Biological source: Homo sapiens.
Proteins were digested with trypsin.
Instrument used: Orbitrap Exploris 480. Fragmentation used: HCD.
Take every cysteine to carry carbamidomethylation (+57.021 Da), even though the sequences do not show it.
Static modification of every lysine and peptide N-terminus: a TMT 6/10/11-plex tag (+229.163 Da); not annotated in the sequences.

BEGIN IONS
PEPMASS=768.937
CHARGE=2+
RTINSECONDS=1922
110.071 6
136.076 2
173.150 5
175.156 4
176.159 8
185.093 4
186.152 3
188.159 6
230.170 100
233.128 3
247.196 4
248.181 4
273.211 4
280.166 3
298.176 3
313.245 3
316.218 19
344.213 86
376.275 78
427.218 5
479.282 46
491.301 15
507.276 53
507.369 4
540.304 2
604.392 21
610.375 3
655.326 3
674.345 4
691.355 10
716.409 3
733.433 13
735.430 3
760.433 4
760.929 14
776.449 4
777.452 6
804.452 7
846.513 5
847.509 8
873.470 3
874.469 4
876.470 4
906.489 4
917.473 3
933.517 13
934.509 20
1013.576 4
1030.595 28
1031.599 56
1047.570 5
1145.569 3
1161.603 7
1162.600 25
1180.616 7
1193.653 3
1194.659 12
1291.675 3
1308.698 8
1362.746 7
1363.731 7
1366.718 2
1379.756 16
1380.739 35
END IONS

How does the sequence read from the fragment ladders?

Precursor m/z 768.937 at 2+ works out to 1535.859 Da neutral mass.

The y series goes from the C-terminus, and its starting value is water plus a proton (19.018):
y1 376.275: +357.257 = K(+229.16)
y2 491.301: +115.026 = D
y3 604.392: +113.091 = L/I
y4 733.433: +129.041 = E
y5 846.513: +113.080 = L/I
y7 1030.595: +184.082 = a gap (could be P + S, in either order)
y8 1193.653: +163.058 = Y
The gap from the last y ion to the whole peptide (MH+) is 343.21, which corresponds to N with the terminal +229.16

b-ion ladder, read starting at the N-terminus, from a single proton (1.007):
b1 344.213: +343.206 = N with the terminal +229.16
b2 507.276: +163.063 = Y
b4 691.355: +184.079 = a gap (could be P + S, in either order)
b5 804.452: +113.097 = L/I
b(n) 1161.603: +357.151 = an open gap
Difference between MH+ less water and the last b ion: 357.25 = K(+229.16)

Combined: NY[184.079 Da]LELDK. These steps give only the mass of each gap. Leu and Ile weigh the same, so both are written L.

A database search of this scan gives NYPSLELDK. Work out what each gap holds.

184.079: PS, 184.085 by calculation
Peptide mass: 1535.860 Da (calculated).

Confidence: 99%
Ion assignments: 376.275 y1 | 491.301 y2 | 604.392 y3 | 733.433 y4 | 846.513 y5 | 1030.595 y7 | 1193.653 y8 | 344.213 b1 | 507.276 b2 | 691.355 b4 | 804.452 b5 | 1161.603 b8 | 716.409 y4-NH3 | 1013.576 y7-NH3 | 674.345 b4-NH3 | 316.218 a1 | 479.282 a2 | 776.449 a5 | 760.433 precursor-NH3++ | 185.093 int(PS) | 280.166 int(PSL-H2O) | 298.176 int(PSL) | 427.218 int(PSLE) | 540.304 int(PSLEL) | 655.326 int(PSLELD) | 136.076 imm(Y) | 230.170 cleaved tag